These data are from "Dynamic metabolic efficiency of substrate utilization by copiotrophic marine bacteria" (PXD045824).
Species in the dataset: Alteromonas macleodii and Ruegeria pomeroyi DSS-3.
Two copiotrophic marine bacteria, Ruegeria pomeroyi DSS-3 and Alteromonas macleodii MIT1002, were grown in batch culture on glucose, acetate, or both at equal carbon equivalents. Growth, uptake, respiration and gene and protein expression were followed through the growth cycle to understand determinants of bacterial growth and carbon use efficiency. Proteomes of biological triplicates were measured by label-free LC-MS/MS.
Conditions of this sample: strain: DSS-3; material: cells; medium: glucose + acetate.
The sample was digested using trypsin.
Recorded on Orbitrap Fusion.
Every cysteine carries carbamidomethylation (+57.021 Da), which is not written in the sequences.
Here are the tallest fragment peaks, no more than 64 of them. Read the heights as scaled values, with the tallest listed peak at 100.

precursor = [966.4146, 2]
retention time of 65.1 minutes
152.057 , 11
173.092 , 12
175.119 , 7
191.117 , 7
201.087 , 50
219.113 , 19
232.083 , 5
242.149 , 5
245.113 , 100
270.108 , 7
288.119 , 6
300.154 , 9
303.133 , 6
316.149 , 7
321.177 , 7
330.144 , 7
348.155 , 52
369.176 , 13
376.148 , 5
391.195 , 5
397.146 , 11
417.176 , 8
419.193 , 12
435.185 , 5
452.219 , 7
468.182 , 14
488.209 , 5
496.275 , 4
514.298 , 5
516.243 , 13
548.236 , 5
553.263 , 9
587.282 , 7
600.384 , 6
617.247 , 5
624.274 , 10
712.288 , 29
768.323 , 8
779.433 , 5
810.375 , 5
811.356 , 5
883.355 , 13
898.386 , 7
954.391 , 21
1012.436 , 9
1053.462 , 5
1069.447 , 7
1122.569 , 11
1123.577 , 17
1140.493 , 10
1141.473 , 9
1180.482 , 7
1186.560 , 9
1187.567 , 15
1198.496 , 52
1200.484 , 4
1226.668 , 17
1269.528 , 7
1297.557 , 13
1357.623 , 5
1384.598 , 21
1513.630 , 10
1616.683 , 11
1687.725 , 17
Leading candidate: AEFAESVGENSVHGSDAPE
Probability: 99%
Mods: none
Formula: C80H118N22O34
Precursor error: -1.8 ppm
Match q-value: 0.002
From protein: Nucleoside diphosphate kinase (ndk, Q5LQP4)
Species: Ruegeria pomeroyi
Annotated peaks:
152.057 , 11 unassigned
173.092 , 12 a_2
175.119 , 7 unassigned
191.117 , 7 int(FA-CO)
201.087 , 50 b_2
219.113 , 19 int(FA)
232.083 , 5 unassigned
242.149 , 5 unassigned
245.113 , 100 y_2
270.108 , 7 int(AES-H2O)
288.119 , 6 int(AES)
300.154 , 9 unassigned
303.133 , 6 unassigned
316.149 , 7 y_3
321.177 , 7 unassigned
330.144 , 7 b_3-H2O
348.155 , 52 b_3
369.176 , 13 unassigned
376.148 , 5 unassigned
391.195 , 5 a_4
397.146 , 11 int(HGSD)
417.176 , 8 unassigned
419.193 , 12 b_4
435.185 , 5 int(FAES)
452.219 , 7 unassigned
468.182 , 14 unassigned
488.209 , 5 unassigned
496.275 , 4 unassigned
514.298 , 5 unassigned
516.243 , 13 unassigned
548.236 , 5 b_5
553.263 , 9 unassigned
587.282 , 7 unassigned
600.384 , 6 unassigned
617.247 , 5 b_6-H2O
624.274 , 10 unassigned
712.288 , 29 y_7
768.323 , 8 unassigned
779.433 , 5 unassigned
810.375 , 5 unassigned
811.356 , 5 y_8
883.355 , 13 unassigned
898.386 , 7 y_9
954.391 , 21 unassigned
1012.436 , 9 y_10
1053.462 , 5 unassigned
1069.447 , 7 unassigned
1122.569 , 11 unassigned
1123.577 , 17 unassigned
1140.493 , 10 unassigned
1141.473 , 9 y_11
1180.482 , 7 y_12-H2O
1186.560 , 9 unassigned
1187.567 , 15 unassigned
1198.496 , 52 y_12
1200.484 , 4 unassigned
1226.668 , 17 unassigned
1269.528 , 7 unassigned
1297.557 , 13 y_13
1357.623 , 5 unassigned
1384.598 , 21 y_14
1513.630 , 10 y_15
1616.683 , 11 b_16
1687.725 , 17 b_17